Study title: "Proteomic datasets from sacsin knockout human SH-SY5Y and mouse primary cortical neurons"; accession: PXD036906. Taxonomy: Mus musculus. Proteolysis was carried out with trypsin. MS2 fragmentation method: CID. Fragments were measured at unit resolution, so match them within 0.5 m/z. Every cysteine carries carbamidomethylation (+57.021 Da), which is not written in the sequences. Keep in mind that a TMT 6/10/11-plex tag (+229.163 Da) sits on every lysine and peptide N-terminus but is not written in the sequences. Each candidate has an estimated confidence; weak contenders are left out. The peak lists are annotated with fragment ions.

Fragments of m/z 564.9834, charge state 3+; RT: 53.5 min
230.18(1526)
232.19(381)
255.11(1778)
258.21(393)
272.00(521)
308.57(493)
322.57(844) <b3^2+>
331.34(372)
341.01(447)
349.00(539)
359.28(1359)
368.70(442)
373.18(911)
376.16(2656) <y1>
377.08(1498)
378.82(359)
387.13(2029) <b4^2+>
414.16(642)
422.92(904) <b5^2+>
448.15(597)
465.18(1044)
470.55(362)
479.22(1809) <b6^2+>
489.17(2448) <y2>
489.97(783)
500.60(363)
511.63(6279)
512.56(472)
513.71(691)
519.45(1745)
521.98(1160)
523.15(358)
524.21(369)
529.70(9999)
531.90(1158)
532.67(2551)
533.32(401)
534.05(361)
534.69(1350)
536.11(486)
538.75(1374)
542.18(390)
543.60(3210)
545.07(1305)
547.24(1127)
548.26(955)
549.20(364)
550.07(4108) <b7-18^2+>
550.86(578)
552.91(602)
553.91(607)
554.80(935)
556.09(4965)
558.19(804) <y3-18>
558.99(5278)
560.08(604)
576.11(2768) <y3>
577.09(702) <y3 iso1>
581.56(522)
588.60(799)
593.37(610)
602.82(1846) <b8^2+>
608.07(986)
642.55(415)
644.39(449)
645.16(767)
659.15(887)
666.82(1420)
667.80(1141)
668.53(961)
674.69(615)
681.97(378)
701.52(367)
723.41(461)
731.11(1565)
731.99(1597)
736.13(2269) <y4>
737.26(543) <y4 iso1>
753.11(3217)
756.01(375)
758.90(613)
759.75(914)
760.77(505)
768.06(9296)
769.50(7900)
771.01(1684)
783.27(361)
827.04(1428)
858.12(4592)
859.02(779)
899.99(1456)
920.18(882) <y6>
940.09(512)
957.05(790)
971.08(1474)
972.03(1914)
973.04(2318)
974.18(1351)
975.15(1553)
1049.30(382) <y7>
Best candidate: EREEALCSLK
Assignment confidence: 0.99
Modifications: only the fixed ones
Bond coverage: 7 of 9
Protein: A-kinase anchor protein 9 (Akap9, Q70FJ1)
Measured neutral mass: 1691.928 Da